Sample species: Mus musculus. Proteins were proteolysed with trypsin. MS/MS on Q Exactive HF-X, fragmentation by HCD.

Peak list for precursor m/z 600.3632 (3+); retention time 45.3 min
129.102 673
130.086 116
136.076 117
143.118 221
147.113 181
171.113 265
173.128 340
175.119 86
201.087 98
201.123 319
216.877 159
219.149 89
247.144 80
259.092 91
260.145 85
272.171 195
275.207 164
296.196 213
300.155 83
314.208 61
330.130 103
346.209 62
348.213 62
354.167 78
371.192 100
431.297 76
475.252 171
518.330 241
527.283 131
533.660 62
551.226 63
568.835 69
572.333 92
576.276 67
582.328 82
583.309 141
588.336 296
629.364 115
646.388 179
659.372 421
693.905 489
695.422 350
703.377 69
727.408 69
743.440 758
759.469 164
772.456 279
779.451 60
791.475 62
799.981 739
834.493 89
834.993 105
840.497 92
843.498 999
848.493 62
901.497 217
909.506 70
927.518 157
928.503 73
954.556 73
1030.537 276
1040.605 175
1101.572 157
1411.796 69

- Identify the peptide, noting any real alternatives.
  1. LSLVSRSPSLLQSGVKK: 0.99

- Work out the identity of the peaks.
  - y1-H2O, 129.102
- y1-NH3, 130.086
- y1, 147.113
- a2, 173.128
- b2, 201.123
- y2, 275.207
- b3-H2O, 296.196
- b3, 314.208
- y4, 431.297
- y5, 518.330
- y15³⁺, 533.660
- b11-NH3²⁺, 568.835
- y11²⁺, 572.333
- y6-NH3, 629.364
- y6, 646.388
- y13²⁺, 693.905
- b7, 743.440
- y7, 759.469
- y15-NH3²⁺, 791.475
- y15²⁺, 799.981
- y16-H2O²⁺, 834.493
- y16-NH3²⁺, 834.993
- b8, 840.497
- y16²⁺, 843.498
- b9-H2O, 909.506
- b9, 927.518
- b10, 1040.605